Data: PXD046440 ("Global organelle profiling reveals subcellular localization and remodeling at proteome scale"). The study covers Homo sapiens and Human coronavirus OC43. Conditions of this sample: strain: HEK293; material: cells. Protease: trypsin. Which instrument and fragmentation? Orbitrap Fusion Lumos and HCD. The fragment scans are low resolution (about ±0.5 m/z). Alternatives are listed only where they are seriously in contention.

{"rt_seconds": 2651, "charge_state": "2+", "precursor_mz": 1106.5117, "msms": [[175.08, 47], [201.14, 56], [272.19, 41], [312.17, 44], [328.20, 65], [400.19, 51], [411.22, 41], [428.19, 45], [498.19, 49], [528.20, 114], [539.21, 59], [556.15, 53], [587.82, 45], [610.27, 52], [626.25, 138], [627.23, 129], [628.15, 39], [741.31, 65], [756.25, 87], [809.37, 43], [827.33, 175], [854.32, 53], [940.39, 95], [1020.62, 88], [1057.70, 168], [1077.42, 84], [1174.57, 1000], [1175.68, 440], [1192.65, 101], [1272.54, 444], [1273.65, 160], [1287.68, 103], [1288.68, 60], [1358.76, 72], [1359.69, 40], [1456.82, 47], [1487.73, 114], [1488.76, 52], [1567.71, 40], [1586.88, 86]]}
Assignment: AEAQQVEALPGPS[Phospho]LDQWHR
Conf.: 95%
PTMs: phosphorylation on S13
Formula: C93H143N28O33P
Theoretical neutral mass: 2211.0110 Da
Mass error: -1.0 ppm
Intensity explained: 90%
Backbone bonds with an ion: 14 of 18
Organism: Homo sapiens
Measured neutral mass: 2211.009 Da
Peak assignments:
ion	m/z
y1+	175.08
b2+	201.14
b3+	272.19
y2+	312.17
b4+	400.19
y3+	498.19
b5+	528.20
y9-H3PO4++	539.21
y10-H3PO4++	587.82
b6-NH3+	610.27
y4+	626.25
b6+	627.23
b6+ M+1	628.15
y5+	741.31
b7+	756.25
b8-H2O+	809.37
b8+	827.33
y6+	854.32
b9+	940.39
y8-H3PO4+ or b10-NH3+	1020.62
p-H3PO4++	1057.70
y9-H3PO4+ or b11-NH3+	1077.42
y10-H3PO4+	1174.57
y10-H3PO4+ M+1	1175.68
y10+	1272.54
y10+ M+1	1273.65
y11-H3PO4+	1287.68
y11-H3PO4+ M+1	1288.68
y12+	1456.82
y13-H3PO4+	1487.73
y13-H2O+	1567.71
y14-H3PO4+	1586.88